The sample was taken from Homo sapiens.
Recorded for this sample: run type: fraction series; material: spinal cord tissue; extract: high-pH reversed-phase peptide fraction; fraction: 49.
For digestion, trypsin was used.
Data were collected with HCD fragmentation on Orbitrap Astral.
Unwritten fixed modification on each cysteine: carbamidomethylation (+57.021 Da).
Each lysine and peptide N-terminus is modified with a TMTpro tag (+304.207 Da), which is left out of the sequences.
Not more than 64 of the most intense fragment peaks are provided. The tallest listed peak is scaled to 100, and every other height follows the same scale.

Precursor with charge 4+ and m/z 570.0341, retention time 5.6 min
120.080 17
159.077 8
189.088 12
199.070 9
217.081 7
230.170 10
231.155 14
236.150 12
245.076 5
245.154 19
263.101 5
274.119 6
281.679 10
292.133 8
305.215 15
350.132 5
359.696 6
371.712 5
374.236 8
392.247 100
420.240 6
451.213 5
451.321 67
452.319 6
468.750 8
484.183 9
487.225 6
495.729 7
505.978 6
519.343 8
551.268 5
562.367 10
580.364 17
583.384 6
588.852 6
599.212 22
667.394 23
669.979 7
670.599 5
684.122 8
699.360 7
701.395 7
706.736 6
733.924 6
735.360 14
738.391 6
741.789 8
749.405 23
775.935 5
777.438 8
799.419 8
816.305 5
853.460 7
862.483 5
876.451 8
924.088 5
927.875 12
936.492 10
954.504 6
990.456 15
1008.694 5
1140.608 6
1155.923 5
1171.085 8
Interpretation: SPPCEDFSVTGESEK (0.99)
Molecular formula: C85[13C]14H155N19[15N]4O35S | Bonds covered: 8 of 14 | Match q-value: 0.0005 | Source protein: Microtubule-associated protein 1A (MAP1A, P78559) | Protein positions: 909-923 | Species: Homo sapiens | Observed mass: 2276.107 Da
Fragment matches: 120.080 (Imm-F), 159.077 (internal TG), 189.088 (internal ES-CO), 199.070 (internal ES-H2O), 217.081 (internal ES), 245.076 (internal ED), 263.101 (internal DF), 281.679 (y2-H2O^2), 305.215 (tag ion), 392.247 (b1), 451.321 (y1), 468.750 (y6-H2O^2), 484.183 (internal PPCE), 580.364 (y2), 599.212 (internal PPCED), 667.394 (y3), 853.460 (y5), 936.492 (y6-H2O), 954.504 (y6), 990.456 (b6), 1140.608 (y8)